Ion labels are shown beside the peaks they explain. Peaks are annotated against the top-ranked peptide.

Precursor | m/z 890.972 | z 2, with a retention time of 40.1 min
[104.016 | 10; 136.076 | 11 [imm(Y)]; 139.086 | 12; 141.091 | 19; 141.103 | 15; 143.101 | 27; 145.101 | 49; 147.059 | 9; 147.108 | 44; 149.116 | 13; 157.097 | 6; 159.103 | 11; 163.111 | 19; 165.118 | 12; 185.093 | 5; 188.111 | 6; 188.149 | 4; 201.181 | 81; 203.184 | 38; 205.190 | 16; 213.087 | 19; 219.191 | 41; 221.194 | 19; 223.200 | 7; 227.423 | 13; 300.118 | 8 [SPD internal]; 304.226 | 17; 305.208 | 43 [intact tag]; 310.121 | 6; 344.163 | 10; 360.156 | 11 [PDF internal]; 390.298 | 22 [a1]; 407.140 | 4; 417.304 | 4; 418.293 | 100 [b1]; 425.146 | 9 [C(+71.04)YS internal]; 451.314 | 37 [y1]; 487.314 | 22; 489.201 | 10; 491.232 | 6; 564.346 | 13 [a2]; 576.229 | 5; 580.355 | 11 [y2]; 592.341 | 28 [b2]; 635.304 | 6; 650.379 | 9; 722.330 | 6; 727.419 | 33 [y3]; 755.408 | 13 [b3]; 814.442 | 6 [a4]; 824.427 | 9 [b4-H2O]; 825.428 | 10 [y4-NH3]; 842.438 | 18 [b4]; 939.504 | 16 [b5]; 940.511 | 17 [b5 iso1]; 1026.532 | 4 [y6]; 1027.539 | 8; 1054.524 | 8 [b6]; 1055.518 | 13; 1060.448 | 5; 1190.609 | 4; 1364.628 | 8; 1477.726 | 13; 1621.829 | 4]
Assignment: (+304.21)-IC(+71.04)YSPDFEK(+304.21) (highly likely, 90%)
Formula: C67[13C]14H125N17[15N]2O23S | Calculated mass: 1779.9327 Da | Matched intensity: 40% | Backbone bonds with an ion: 8 of 8 | Neutral mass: 1779.929 Da | Order not shown by the fragments: none

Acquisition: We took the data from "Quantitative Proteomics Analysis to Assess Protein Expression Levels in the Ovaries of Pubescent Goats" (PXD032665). Origin (species): Capra hircus. Conditions of this sample: strain: Anhui white goat; material: ovary; itraq mix: prepubertal and pubertal ovaries. Digestion of the proteins employed trypsin. Analysis was carried out on Q Exactive HF.